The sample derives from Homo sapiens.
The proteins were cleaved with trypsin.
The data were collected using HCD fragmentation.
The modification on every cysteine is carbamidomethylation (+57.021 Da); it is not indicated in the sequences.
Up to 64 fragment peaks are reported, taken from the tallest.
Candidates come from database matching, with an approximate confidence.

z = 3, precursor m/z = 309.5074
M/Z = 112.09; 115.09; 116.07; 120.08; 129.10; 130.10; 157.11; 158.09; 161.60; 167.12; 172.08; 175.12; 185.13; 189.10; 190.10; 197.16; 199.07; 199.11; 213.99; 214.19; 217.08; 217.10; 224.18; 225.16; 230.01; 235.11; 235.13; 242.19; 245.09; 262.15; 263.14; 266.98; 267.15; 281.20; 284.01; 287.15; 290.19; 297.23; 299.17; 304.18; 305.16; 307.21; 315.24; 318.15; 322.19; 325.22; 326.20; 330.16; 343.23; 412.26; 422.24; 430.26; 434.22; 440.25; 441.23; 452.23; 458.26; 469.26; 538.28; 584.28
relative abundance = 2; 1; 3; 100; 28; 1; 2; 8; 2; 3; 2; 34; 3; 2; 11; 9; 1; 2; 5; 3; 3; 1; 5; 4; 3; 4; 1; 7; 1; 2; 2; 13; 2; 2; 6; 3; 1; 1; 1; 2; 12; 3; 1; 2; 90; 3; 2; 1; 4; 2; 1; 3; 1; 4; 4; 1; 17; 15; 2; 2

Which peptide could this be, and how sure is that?
1. KITN[Deamidated]FFR	near certain, 99%

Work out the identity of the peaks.
y1: 175.12
y2: 322.19
y2++: 161.60
y3: 469.26
y3++: 235.13
y4: 584.28
b2: 242.19
b3: 343.23
b4: 458.26
y1-H2O: 157.11
y1-NH3: 158.09
y2-H2O: 304.18
y2-NH3: 305.16
y3-NH3: 452.23
b2-H2O: 224.18
b2-NH3: 225.16
b3-H2O: 325.22
b3-NH3: 326.20
b4-H2O: 440.25
b4-NH3: 441.23
a2: 214.19
a3: 315.24
a4: 430.26
int(TN[Deamidated]-H2O): 199.07
int(TN[Deamidated]): 217.08
int(ITN[Deamidated]): 330.16
Imm-R-NH3: 112.09
Imm-F: 120.08

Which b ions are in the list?
b2, b3 and b4.

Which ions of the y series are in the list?
y1, y2, y3 and y4.

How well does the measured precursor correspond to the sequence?
Theoretical m/z = 309.5080, thus error = -1.9 ppm.

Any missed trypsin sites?
The count is 1, after K1.